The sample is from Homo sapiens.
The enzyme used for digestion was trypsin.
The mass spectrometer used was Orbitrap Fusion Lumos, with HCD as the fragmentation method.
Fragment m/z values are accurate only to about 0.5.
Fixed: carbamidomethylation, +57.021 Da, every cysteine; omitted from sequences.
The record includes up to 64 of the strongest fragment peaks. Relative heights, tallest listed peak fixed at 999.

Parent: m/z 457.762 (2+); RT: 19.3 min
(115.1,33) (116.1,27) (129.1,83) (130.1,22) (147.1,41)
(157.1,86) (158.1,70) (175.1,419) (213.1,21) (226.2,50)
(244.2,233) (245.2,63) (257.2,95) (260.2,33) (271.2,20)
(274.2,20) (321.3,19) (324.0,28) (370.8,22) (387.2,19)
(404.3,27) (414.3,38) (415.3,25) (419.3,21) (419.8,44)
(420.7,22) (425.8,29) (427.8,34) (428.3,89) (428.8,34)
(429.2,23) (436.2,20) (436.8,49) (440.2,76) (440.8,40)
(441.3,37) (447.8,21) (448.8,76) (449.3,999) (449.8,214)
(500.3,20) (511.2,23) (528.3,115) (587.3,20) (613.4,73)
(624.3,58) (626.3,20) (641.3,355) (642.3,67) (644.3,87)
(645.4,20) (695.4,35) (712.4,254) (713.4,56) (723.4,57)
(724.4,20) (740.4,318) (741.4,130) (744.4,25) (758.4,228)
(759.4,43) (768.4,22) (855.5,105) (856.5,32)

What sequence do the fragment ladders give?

For the precursor at m/z 457.762 in charge state 2+, the neutral mass is 913.509 Da.

y ions, from the C-terminus, starting at water plus a proton (19.018):
y1 175.1: +156.1 = R
y2 274.2: +99.1 = V
y3 387.2: +113.0 = L/I
y5 587.3: +200.1 = a gap (could be A + E, or L/I + S, or T + V, in either order)
y6 644.3: +57.0 = G
y7 758.4: +114.1 = N
Intact peptide (MH+) less the final y ion: 156.1 = R

In the b series, reading runs from the N-terminus and begins at a proton (1.007):
b2 271.2: +270.2 = a gap (could be N + R, in either order)
b ion 528.3: +257.1 = a gap (could be A + W, or C(+57.02) + P, or E + K/Q, or R + T, in either order)
b ion 641.3: +113.0 = L/I
b ion 740.4: +99.1 = V
From the final b ion to the whole peptide (MH+ minus water): 156.1 = R

Result: RNG[200.1 Da]LVR, incomplete where a mass is shown. I and L are not distinguished.

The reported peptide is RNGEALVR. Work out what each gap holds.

EA accounts for the 200.1 gap (calc. 200.080).
The peptide's calculated mass is 913.509 Da.

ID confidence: secure
Fragment ions:
  175.1 y1
  274.2 y2
  387.2 y3
  587.3 y5
  644.3 y6
  758.4 y7
  271.2 b2
  528.3 b5
  641.3 b6
  740.4 b7
  157.1 y1-H2O
  257.2 y2-NH3
  440.2 b4-NH3
  511.2 b5-NH3
  624.3 b6-NH3
  723.4 b7-NH3
  129.1 a1
  613.4 a6
  712.4 a7
  448.8 precursor-H2O^2
  642.3 b6 M+1
  645.4 y6 M+1
  724.4 b7-NH3 M+1
  759.4 y7 M+1